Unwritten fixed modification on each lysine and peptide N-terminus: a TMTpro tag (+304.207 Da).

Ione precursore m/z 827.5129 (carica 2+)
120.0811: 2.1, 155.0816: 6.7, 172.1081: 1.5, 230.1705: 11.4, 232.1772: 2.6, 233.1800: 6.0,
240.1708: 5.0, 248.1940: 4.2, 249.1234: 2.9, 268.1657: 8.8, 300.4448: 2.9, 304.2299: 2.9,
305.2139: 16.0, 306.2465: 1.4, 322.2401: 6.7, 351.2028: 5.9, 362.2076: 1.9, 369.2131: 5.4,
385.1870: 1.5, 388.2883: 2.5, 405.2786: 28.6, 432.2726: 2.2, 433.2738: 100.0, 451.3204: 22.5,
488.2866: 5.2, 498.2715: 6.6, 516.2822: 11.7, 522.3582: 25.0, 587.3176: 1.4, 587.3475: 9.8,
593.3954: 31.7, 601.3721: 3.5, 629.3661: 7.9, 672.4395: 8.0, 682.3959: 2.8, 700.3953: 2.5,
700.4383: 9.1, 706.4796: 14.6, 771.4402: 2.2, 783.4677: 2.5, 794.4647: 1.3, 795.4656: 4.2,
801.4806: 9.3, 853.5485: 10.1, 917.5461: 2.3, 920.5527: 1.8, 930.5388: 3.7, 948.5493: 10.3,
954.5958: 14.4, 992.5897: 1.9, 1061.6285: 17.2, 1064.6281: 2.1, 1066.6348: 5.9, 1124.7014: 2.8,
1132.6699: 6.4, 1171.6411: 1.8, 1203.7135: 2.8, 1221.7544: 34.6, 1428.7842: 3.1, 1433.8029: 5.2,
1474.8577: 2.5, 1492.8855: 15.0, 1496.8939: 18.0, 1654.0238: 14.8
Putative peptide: QPGITFIAAK
Match confidence: 99%
Calculated mass: 1653.0111 Da
Backbone bonds with an ion: 9 of 9
Source protein: Cathepsin D (CTSD, P07339)
Residues: 185-194
Observed mass: 1653.011 Da
Residues the ladder does not order: none
Matched peaks: imm. F = 120.0811, int. PG = 155.0816, int. TF = 249.1234, int. PGI = 268.1657, tag ion = 305.2139, int. ITF = 362.2076, int. PGIT = 369.2131, a1 = 405.2786, b1 = 433.2738, y1 = 451.3204, int. PGITF = 516.2822, y2 = 522.3582, b3 = 587.3475, y3 = 593.3954, int. PGITFI = 629.3661, a4 = 672.4395, b4 = 700.4383, y4 = 706.4796, b5-H2O = 783.4677, b5 = 801.4806, y5 = 853.5485, a6 = 920.5527, b6-H2O = 930.5388, b6 = 948.5493, y6 = 954.5958, b7 = 1061.6285, y8 = 1124.7014, b8 = 1132.6699, b9 = 1203.7135, y9 = 1221.7544, p = 1654.0238

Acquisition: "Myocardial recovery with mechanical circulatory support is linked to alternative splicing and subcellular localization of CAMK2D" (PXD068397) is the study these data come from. The analysed material came from Homo sapiens. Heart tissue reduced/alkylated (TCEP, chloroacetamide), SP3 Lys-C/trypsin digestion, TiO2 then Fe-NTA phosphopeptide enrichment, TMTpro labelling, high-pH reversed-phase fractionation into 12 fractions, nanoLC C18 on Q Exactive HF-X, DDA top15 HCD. Protease used: trypsin. Analysis was carried out on Q Exactive HF-X. Processing: isotope clusters collapsed and converted to charge 1; other peaks left as measured.